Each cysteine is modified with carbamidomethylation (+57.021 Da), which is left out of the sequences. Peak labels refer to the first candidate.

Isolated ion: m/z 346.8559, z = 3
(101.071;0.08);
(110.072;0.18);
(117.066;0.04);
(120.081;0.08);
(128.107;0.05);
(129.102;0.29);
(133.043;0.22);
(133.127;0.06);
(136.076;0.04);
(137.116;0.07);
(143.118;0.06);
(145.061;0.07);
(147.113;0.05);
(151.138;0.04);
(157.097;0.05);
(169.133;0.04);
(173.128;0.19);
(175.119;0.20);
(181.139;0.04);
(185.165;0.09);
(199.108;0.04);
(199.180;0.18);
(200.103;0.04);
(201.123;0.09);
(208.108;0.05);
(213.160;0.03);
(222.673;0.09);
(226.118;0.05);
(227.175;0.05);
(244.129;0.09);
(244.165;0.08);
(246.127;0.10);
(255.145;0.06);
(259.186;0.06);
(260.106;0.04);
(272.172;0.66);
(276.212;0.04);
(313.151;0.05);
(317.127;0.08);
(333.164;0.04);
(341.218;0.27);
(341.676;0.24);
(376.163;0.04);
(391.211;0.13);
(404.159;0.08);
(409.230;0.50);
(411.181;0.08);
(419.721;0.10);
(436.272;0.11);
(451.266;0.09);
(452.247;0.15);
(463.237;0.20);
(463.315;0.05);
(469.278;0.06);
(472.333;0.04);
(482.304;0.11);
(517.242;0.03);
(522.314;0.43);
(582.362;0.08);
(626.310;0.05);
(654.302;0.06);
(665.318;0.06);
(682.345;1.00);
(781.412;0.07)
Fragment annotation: 175.12 y1, 272.17 y2, 409.23 y3, 522.31 y4, 682.35 y5, 341.68 y5++, 781.41 y6, 391.21 y6++, 419.72 y7++, 463.24 y8++, 201.12 b2, 517.24 b5, 255.15 y2-NH3, 665.32 y5-NH3, 333.16 y5-NH3++, 173.13 a2, 117.07 internal SG-CO, 129.10 internal GV-CO, 145.06 internal SG, 157.10 internal GV, 226.12 internal SGV-H2O, 244.13 internal SGV, 260.11 internal VC, 317.13 internal GVC, 404.16 internal SGVC, 411.18 internal CIH, 110.07 imm. H, 133.04 imm. C(cam)
Rank 1: ISGVCIHPR (99%)
Modified residues: only the fixed ones
Chemical formula: C44H75N15O12S
Monoisotopic mass: 1037.5440 Da
Bonds covered: 8 of 8
From protein: Cyanocobalamin reductase / alkylcobalamin dealkylase (MMACHC, Q9Y4U1)
Location: 145-153
Residues whose order the peaks leave open: none

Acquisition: The sample is from Homo sapiens. Sample details: extract: whole proteome; method: triplex SILAC (light/medium/heavy), basic reversed-phase fractionation, Q Exactive; silac mix: light lenalidomide 1 uM, medium lenalidomide 10 uM, heavy DMSO; fraction: 04. The digesting enzyme was trypsin. Fragmentation type: HCD.